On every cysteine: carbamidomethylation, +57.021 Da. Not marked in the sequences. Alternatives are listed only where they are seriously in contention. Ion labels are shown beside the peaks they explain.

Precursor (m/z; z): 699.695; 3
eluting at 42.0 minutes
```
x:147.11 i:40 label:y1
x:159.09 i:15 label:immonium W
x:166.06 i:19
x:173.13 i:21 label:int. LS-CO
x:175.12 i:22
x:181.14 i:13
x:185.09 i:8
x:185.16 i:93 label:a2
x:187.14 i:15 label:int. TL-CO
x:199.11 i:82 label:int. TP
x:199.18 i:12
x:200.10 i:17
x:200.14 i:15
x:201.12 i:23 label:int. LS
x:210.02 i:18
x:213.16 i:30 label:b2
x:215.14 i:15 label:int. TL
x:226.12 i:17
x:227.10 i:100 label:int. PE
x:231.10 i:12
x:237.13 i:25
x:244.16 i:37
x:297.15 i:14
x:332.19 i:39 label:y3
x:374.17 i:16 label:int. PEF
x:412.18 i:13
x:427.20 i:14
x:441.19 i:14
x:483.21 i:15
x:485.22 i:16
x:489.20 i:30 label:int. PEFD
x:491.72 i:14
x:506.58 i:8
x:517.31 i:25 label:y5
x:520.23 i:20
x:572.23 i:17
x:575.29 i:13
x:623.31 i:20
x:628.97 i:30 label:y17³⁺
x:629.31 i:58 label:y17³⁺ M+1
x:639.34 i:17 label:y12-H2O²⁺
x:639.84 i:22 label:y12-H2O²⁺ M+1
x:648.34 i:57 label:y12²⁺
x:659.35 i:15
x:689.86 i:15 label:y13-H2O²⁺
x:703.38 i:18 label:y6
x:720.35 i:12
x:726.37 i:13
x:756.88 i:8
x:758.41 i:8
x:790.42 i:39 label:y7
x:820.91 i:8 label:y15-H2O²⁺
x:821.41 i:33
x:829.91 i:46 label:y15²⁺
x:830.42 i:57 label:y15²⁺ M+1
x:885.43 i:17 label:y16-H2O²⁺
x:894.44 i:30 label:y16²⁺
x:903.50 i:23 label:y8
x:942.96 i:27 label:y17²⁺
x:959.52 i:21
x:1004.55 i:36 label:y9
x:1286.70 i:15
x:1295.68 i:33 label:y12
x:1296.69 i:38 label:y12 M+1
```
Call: VLPEFDTPGHTLSWGKGQK
Posterior probability: 99%
Modified residues: none; Elemental formula: C96H145N25O28; Monoisotopic mass: 2096.0691 Da; Intensity explained: 68%; Organism: Homo sapiens; Measured neutral mass: 2096.063 Da; Residues whose order the peaks leave open: V1-L2, F5-T7, P8-H10, G15-K16, G17-Q18

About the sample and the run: Sample organism: Homo sapiens. Conditioned medium (secretome) from SILAC-labelled POPX2-knockdown and control MDA-MB-231 cells, mixed, fractionated into 10 fractions, digested and analysed by LC-MS/MS on a Q Exactive. Sample conditions: strain: MDA-MB-231; material: conditioned medium (secretome); method: SILAC, Q Exactive. Digestion: trypsin. How were the ions fragmented? By HCD.